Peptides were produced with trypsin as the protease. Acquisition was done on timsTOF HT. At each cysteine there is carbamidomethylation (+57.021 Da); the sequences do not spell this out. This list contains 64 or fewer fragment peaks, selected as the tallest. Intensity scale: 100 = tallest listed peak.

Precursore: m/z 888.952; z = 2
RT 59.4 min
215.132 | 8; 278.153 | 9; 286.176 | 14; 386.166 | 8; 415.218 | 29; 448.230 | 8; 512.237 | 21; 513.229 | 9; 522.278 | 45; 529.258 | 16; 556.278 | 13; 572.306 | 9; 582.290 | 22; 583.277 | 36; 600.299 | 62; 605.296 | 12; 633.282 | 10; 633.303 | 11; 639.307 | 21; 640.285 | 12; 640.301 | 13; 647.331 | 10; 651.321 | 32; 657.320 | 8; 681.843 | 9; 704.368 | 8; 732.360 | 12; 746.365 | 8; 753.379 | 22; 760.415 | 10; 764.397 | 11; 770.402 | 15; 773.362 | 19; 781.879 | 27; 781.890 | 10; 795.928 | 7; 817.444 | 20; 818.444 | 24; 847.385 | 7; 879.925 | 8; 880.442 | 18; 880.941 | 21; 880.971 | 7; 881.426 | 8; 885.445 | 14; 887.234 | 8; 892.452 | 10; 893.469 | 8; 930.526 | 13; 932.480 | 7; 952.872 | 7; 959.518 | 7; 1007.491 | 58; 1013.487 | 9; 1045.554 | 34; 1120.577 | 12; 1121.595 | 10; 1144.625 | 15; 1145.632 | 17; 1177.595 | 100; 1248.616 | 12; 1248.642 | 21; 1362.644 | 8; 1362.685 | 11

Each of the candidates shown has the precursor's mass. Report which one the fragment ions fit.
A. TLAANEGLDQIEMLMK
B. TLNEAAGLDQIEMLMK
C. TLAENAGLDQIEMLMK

Candidate C.

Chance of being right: 99%
Peak annotations:
y2 278.153
b3 286.176
int. AENA 386.166
b4 415.218
b5-NH3 512.237
y4 522.278
b5 529.258
a6 572.306
b6-H2O 582.290
b6-NH3 583.277
b6 600.299
y5-H2O 633.303
b7-H2O 639.307
b7-NH3 640.301
y5 651.321
b7 657.320
y12^2 681.843
y13^2 746.365
b8-NH3 753.379
y6 764.397
b8 770.402
y14-NH3^2 773.362
y14^2 781.879
precursor-NH3^2 880.442
precursor-NH3^2+i 880.941
b9 885.445
y7 892.452
y8 1007.491
b10 1013.487
y9 1120.577
y10 1177.595
y11 1248.642
y12 1362.685